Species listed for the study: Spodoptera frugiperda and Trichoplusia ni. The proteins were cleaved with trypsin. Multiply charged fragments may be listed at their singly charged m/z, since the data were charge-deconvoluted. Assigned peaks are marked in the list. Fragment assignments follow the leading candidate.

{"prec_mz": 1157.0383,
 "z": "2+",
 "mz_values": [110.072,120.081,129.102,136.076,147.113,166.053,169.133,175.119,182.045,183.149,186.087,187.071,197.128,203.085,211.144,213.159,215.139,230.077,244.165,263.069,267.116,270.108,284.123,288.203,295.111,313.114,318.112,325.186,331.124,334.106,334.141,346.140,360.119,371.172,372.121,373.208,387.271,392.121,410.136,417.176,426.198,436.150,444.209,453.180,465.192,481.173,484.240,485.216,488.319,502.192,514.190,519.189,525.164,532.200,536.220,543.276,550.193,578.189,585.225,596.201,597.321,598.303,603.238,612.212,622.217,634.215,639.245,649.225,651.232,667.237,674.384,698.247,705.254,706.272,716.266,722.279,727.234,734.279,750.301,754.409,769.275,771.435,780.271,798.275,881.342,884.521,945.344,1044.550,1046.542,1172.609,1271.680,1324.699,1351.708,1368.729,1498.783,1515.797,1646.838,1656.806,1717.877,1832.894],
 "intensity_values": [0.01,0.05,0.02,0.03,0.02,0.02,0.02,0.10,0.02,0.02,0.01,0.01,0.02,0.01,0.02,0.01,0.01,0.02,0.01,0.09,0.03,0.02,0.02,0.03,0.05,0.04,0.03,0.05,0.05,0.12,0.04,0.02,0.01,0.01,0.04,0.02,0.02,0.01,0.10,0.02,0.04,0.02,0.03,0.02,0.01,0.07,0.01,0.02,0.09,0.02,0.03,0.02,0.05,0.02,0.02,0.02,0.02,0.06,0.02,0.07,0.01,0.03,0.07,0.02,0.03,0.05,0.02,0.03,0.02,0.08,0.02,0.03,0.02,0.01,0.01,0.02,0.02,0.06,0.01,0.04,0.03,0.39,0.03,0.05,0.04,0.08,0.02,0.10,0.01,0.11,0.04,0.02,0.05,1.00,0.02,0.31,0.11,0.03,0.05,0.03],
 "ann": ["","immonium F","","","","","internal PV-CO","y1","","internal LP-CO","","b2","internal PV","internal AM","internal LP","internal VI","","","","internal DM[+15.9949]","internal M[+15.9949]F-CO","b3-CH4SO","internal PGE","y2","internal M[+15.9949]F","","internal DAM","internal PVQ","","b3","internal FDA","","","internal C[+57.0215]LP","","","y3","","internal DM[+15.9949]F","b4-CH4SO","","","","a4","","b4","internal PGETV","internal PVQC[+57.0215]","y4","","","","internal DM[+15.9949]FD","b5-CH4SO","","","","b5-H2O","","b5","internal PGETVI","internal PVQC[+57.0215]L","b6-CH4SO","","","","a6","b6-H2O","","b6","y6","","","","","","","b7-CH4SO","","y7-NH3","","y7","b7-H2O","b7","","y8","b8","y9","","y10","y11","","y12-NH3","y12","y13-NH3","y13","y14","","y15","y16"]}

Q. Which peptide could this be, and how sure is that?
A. ADM[+15.9949]FDAMFPVQC[+57.0215]LPGETVIR
Certainty: high
Competing matches: nothing close

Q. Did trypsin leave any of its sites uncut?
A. No.

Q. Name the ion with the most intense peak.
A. That's y12 at m/z 1368.729, in other words the last 12 residues (PVQCLPGETVIR), charge 1+.